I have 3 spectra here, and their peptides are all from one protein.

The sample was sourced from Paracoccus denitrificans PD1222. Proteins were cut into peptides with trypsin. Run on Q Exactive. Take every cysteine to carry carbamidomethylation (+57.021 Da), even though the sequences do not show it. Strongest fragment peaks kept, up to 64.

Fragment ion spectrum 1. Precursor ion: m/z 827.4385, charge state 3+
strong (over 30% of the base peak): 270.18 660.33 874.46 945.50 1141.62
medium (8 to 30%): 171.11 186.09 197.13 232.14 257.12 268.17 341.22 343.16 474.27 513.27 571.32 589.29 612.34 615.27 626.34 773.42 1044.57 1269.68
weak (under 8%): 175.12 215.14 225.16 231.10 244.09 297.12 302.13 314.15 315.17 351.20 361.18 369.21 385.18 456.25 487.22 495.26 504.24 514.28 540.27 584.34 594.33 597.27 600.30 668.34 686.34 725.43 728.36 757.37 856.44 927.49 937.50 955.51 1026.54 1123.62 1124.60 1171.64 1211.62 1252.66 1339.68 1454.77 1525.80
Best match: GLVAGDVITEAGQQPVATLADLEGR, probability 0.99
Marked peaks: 1141.62: y11; 945.50: y9; 660.33: y6; 270.18: b3; 874.46: y8; 773.42: y7; 474.27: y4; 171.11: b2; 589.29: y5; 612.34: b7; 197.13: int. PV; 232.14: y2; 626.34: y12-H2O^2; 257.12: int. QQ; 571.32: y11^2; 1044.57: y10; 513.27: b6; 343.16: int. VAGD; 268.17: int. PVA; 186.09: int. GQ; 1269.68: y12; 341.22: b4; 495.26: b6-H2O; 1339.68: b14; 1123.62: y11-H2O; 1252.66: y12-NH3; 1026.54: b11; 314.15: int. GQQ; 175.12: y1; 361.18: y3; 1454.77: y14; 955.51: b10; 584.34: a7; 302.13: int. TEA; 231.10: int. TE; 215.14: int. IT; 927.49: y9-H2O; 937.50: b10-H2O; 594.33: b7-H2O; 1124.60: y11-NH3; 514.28: y10-NH3^2; 1211.62: b13; 369.21: int. PVAT; 1525.80: y15; 244.09: int. AGD

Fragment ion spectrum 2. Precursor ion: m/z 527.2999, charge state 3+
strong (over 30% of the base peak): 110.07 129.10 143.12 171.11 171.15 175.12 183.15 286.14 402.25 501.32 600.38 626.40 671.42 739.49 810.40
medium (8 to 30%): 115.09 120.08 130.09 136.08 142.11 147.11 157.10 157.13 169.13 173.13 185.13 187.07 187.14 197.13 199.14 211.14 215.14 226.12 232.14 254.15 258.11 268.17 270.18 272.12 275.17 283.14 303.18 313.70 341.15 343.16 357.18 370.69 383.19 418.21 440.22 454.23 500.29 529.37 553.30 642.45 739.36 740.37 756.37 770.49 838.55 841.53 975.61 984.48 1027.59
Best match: VADAPVGEAVAVVVQR, probability 0.99
Marked peaks: 671.42: y6; 501.32: y4; 600.38: y5; 171.11: b2; 175.12: y1; 143.12: a2; 402.25: y3; 810.40: b9; 286.14: b3; 770.49: y7; 383.19: int. DAPV; 454.23: b5; 357.18: b4; 553.30: b6; 739.36: b8; 841.53: y8; 303.18: y2; 1027.59: y10; 270.18: int. VAV; 268.17: int. APV; 254.15: int. PVG; 258.11: int. ADA

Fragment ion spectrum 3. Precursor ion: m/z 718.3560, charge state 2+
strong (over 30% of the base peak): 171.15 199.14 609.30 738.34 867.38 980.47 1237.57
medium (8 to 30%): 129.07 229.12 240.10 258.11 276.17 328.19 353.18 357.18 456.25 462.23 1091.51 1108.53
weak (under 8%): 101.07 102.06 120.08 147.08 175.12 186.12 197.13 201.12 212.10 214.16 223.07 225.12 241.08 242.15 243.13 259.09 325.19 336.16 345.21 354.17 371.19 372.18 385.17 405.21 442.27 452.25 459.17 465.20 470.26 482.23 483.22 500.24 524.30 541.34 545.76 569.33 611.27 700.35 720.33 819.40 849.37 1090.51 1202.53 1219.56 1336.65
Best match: VVEQLEEFGETR, probability 0.99
Marked peaks: 171.15: a2; 867.38: y7; 199.14: b2; 980.47: y8; 1237.57: y10; 609.30: y5; 738.34: y6; 462.23: y4; 240.10: int. EQ-H2O; 258.11: int. EQ; 276.17: y2; 1108.53: y9; 353.18: int. EQL-H2O; 328.19: b3; 357.18: int. VEQ; 1091.51: y9-NH3; 229.12: int. VE; 456.25: b4; 175.12: y1; 102.06: E immonium; 1219.56: y10-H2O; 243.13: int. LE; 849.37: y7-H2O; 101.07: Q immonium; 371.19: int. EQL; 1090.51: y9-H2O; 545.76: y9-H2O^2; 470.26: int. VEQL; 569.33: b5; 201.12: int. VE-CO; 482.23: y8-NH3^2; 405.21: y3; 241.08: int. EE-H2O; 1336.65: y11; 354.17: int. LEE-H2O; 372.18: int. LEE; 259.09: int. EE; 720.33: y6-H2O; 214.16: int. QL-CO; 500.24: int. EQLE; 242.15: int. QL; 120.08: F immonium; 541.34: a5; 225.12: int. LE-H2O

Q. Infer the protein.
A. Probable periplasmic serine endoprotease DegP-like (Pden_1382, A1B1T9).

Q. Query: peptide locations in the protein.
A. VVEQLEEFGETR (293-304), VADAPVGEAVAVVVQR (370-385), GLVAGDVITEAGQQPVATLADLEGR (460-484).

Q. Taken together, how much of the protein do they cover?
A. 10% of the sequence (53 out of 514 residues).